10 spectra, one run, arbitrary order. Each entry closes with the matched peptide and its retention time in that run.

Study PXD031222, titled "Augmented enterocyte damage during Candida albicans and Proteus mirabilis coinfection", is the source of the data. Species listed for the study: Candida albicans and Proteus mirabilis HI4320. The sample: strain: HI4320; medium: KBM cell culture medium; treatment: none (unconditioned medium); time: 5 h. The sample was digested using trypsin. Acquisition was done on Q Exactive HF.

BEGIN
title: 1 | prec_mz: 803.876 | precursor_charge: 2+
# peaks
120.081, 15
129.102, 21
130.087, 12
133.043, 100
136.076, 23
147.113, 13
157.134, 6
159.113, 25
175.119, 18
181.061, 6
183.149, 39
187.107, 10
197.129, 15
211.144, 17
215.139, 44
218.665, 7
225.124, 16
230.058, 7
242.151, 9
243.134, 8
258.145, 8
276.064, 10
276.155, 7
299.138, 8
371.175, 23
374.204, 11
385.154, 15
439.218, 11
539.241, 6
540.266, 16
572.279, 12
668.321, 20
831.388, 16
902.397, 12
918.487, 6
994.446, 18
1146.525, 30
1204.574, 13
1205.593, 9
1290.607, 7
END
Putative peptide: ELC[Carbamidomethyl]PIYYGATYEK
P(correct): 0.99
Annotation: 147.113 [y1+]; 276.155 [y2+]; 439.218 [y3+]; 540.266 [y4+]; 668.321 [y6+]; 831.388 [y7+]; 994.446 [y8+]; 1204.574 [y10+]; 243.134 [b2+]; 129.102 [y1-H2O+]; 130.087 [y1-NH3+]; 258.145 [y2-H2O+]; 225.124 [b2-H2O+]; 385.154 [b3-H2O+]; 215.139 [a2+]; 371.175 [int(LC[Carbamidomethyl]P)]; 374.204 [int(PIY)]; 133.043 [imm(C(cam))]; 136.076 [imm(Y)]
Elution time: 84.1 minutes

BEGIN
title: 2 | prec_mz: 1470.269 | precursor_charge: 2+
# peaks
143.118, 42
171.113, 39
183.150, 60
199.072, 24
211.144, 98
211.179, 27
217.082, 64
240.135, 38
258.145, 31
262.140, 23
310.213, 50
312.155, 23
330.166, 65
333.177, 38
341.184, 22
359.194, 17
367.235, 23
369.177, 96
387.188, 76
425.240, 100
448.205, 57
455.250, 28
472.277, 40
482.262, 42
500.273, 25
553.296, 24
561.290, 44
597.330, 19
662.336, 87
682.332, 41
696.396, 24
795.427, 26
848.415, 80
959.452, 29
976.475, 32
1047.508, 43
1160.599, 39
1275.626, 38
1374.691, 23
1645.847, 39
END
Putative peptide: GISELPLVDGAELGTLVDLAQWTLDADK
P(correct): 0.99
Annotation: 262.140 [y2+]; 333.177 [y3+]; 448.205 [y4+]; 561.290 [y5+]; 662.336 [y6+]; 848.415 [y7+]; 976.475 [y8+]; 1047.508 [y9+]; 1160.599 [y10+]; 1275.626 [y11+]; 1374.691 [y12+]; 1645.847 [y15+]; 171.113 [b2+]; 258.145 [b3+]; 387.188 [b4+]; 500.273 [b5+]; 597.330 [b6+]; 959.452 [y8-NH3+]; 240.135 [b3-H2O+]; 369.177 [b4-H2O+]; 482.262 [b5-H2O+]; 143.118 [a2+]; 359.194 [a4+]; 472.277 [a5+]; 183.150 [int(LP-CO)]; 199.072 [int(SE-H2O)]; 211.144 [int(LP)]; 217.082 [int(SE)]; 310.213 [int(PLV)]; 312.155 [int(ISE-H2O)]; 330.166 [int(ISE)]; 425.240 [int(PLVD)]; 553.296 [int(PLVDGA)]
Elution time: 191.2 minutes

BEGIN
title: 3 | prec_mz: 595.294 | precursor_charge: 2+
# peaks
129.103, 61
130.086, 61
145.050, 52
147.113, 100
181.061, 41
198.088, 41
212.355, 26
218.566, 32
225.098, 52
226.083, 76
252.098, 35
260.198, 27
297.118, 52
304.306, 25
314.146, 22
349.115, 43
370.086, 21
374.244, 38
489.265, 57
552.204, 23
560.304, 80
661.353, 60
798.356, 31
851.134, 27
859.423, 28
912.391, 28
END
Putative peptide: QNANTTADNLK
P(correct): 0.99
Annotation: 147.113 [y1+]; 260.198 [y2+]; 374.244 [y3+]; 489.265 [y4+]; 560.304 [y5+]; 661.353 [y6+]; 314.146 [b3+]; 129.103 [y1-H2O+]; 130.086 [y1-NH3+]; 859.423 [y8-NH3+]; 225.098 [b2-H2O+]; 226.083 [b2-NH3+]; 297.118 [b3-NH3+]; 912.391 [b9-H2O+]
Elution time: 11.2 minutes

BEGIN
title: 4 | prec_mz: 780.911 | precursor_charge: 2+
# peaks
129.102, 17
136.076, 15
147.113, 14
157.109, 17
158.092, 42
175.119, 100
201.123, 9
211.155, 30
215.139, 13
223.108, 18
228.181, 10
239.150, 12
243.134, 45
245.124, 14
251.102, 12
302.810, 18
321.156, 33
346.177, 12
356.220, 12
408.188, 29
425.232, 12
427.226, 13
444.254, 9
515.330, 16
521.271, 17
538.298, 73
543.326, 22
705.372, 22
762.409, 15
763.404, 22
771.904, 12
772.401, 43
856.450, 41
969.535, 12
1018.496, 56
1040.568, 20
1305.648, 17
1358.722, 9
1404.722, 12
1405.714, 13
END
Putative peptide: RVSTVPSEIAMQSR
P(correct): 0.99
Annotation: 175.119 [y1+]; 705.372 [y6+]; 1018.496 [y9+]; 1305.648 [y12+]; 1404.722 [y13+]; 444.254 [b4+]; 543.326 [b5+]; 856.450 [b8+]; 969.535 [b9+]; 1040.568 [b10+]; 157.109 [y1-H2O+]; 158.092 [y1-NH3+]; 245.124 [y2-NH3+]; 239.150 [b2-NH3+]; 427.226 [b4-NH3+]; 228.181 [a2+]; 515.330 [a5+]; 771.904 [prec-H2O++]; 772.401 [prec-NH3++]; 201.123 [int(TV)]; 215.139 [int(EI-CO)]; 243.134 [int(EI)]; 1405.714 [y13+ M+1]
Elution time: 35.3 minutes

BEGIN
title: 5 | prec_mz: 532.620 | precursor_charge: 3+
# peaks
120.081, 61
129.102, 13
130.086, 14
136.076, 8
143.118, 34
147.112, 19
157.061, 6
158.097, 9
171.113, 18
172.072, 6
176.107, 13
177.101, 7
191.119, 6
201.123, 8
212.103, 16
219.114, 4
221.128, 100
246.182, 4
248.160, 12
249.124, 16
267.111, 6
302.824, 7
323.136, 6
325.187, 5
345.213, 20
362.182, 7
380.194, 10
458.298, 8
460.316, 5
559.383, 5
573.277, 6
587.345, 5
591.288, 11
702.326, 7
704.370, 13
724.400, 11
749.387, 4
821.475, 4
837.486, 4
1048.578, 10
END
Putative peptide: TFAVEPNIHELPTK
P(correct): 0.99
Annotation: 147.112 [y1+]; 248.160 [y2+]; 345.213 [y3+]; 458.298 [y4+]; 587.345 [y5+]; 724.400 [y6+]; 837.486 [y7+]; 1048.578 [y9+]; 249.124 [b2+]; 129.102 [y1-H2O+]; 130.086 [y1-NH3+]; 221.128 [a2+]; 143.118 [int(AV-CO)]; 171.113 [int(AV)]; 191.119 [int(FA-CO)]; 212.103 [int(PN)]; 219.114 [int(FA)]; 267.111 [int(HE)]; 325.187 [int(PNI)]; 362.182 [int(IHE-H2O)]; 380.194 [int(IHE)]; 591.288 [int(PNIHE)]; 704.370 [int(PNIHEL)]; 120.081 [imm(F)]
Elution time: 69.9 minutes

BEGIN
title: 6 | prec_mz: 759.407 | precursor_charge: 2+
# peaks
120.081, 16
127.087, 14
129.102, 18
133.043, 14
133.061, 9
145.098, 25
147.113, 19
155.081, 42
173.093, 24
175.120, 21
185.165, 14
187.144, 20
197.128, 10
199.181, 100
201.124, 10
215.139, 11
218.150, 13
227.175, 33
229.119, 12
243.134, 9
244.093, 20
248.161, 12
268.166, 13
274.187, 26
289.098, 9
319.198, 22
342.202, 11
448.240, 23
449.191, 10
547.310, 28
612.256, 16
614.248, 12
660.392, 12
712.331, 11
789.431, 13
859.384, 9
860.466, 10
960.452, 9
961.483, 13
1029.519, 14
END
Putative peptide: LIDQSTAEIVETAK
P(correct): 0.99
Annotation: 147.113 [y1+]; 218.150 [y2+]; 319.198 [y3+]; 448.240 [y4+]; 547.310 [y5+]; 660.392 [y6+]; 789.431 [y7+]; 860.466 [y8+]; 227.175 [b2+]; 342.202 [b3+]; 129.102 [y1-H2O+]; 201.124 [y2-NH3+]; 199.181 [a2+]; 145.098 [int(TA-CO)]; 155.081 [int(TA-H2O)]; 173.093 [int(TA)]; 215.139 [int(EI-CO)]; 229.119 [int(ID)]; 243.134 [int(EI)]; 244.093 [int(DQ)]
Elution time: 77.2 minutes

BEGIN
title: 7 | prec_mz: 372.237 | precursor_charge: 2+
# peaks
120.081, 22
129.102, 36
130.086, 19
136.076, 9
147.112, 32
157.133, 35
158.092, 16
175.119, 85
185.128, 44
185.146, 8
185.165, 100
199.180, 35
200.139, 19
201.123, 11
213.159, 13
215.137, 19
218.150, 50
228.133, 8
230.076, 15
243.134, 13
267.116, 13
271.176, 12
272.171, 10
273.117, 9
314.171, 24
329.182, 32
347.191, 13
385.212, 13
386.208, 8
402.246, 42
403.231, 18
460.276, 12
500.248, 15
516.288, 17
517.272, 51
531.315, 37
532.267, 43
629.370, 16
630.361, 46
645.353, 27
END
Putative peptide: LVALEAK
P(correct): 0.99
Annotation: 147.112 [y1+]; 218.150 [y2+]; 347.191 [y3+]; 460.276 [y4+]; 531.315 [y5+]; 213.159 [b2+]; 129.102 [y1-H2O+]; 130.086 [y1-NH3+]; 200.139 [y2-H2O+]; 201.123 [y2-NH3+]; 329.182 [y3-H2O+]; 185.165 [a2+]; 314.171 [int(ALE)]
Elution time: 26.2 minutes

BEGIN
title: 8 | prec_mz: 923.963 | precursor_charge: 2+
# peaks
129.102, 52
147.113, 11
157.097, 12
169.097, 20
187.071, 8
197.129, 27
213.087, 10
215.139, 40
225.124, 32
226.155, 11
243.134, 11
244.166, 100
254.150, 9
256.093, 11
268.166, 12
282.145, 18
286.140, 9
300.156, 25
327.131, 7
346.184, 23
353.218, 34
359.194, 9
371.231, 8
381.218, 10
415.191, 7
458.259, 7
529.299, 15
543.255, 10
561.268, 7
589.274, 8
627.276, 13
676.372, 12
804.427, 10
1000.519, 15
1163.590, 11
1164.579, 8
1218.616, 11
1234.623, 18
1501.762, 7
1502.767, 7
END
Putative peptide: EIGVETGGSNVQFAVDPK
P(correct): 0.99
Annotation: 147.113 [y1+]; 244.166 [y2+]; 359.194 [y3+]; 458.259 [y4+]; 529.299 [y5+]; 676.372 [y6+]; 804.427 [y7+]; 1218.616 [y12+]; 243.134 [b2+]; 300.156 [b3+]; 129.102 [y1-H2O+]; 226.155 [y2-H2O+]; 1000.519 [y9-NH3+]; 225.124 [b2-H2O+]; 282.145 [b3-H2O+]; 381.218 [b4-H2O+]; 215.139 [a2+]; 157.097 [int(GV)]; 213.087 [int(DP)]; 286.140 [int(GVE)]
Elution time: 90.8 minutes

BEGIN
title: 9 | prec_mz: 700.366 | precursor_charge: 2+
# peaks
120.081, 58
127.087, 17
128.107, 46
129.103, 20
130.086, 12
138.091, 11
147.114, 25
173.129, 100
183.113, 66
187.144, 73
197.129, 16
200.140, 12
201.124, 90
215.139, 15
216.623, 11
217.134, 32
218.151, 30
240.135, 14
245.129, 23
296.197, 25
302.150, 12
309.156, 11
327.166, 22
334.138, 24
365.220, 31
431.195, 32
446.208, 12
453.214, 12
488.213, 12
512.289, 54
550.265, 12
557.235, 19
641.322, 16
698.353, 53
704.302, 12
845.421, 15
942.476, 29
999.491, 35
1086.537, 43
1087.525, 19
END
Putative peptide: VTISGPFGEFFAK
P(correct): 0.99
Annotation: 147.114 [y1+]; 218.151 [y2+]; 365.220 [y3+]; 512.289 [y4+]; 698.353 [y6+]; 845.421 [y7+]; 942.476 [y8+]; 999.491 [y9+]; 1086.537 [y10+]; 201.124 [b2+]; 129.103 [y1-H2O+]; 130.086 [y1-NH3+]; 200.140 [y2-H2O+]; 183.113 [b2-H2O+]; 296.197 [b3-H2O+]; 173.129 [a2+]; 187.144 [int(TI-CO)]; 197.129 [int(TI-H2O)]; 215.139 [int(TI)]; 217.134 [int(PF-CO)]; 245.129 [int(PF)]; 302.150 [int(GPF)]; 334.138 [int(FGE)]; 431.195 [int(PFGE)]; 120.081 [imm(F)]
Elution time: 152.1 minutes

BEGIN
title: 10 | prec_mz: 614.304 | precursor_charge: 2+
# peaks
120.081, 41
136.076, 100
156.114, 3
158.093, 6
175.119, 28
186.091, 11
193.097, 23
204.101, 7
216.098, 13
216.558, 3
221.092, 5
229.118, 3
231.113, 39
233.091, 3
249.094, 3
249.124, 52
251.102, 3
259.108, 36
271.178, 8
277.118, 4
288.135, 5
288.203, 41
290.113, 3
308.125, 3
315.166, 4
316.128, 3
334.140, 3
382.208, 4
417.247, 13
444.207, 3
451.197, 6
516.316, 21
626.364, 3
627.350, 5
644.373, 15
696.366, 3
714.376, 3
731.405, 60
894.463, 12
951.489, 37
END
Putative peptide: EFGYSQVEIR
P(correct): 0.99
Annotation: 175.119 [y1+]; 288.203 [y2+]; 417.247 [y3+]; 516.316 [y4+]; 644.373 [y5+]; 731.405 [y6+]; 894.463 [y7+]; 951.489 [y8+]; 277.118 [b2+]; 334.140 [b3+]; 158.093 [y1-NH3+]; 271.178 [y2-NH3+]; 626.364 [y5-H2O+]; 627.350 [y5-NH3+]; 714.376 [y6-NH3+]; 259.108 [b2-H2O+]; 316.128 [b3-H2O+]; 249.124 [a2+]; 193.097 [int(GY-CO)]; 216.098 [int(SQ)]; 221.092 [int(GY)]; 229.118 [int(VE)]; 233.091 [int(YS-H2O)]; 251.102 [int(YS)]; 290.113 [int(GYS-H2O)]; 308.125 [int(GYS)]; 315.166 [int(SQV)]; 444.207 [int(SQVE)]; 120.081 [imm(F)]; 136.076 [imm(Y)]
Elution time: 67.8 minutes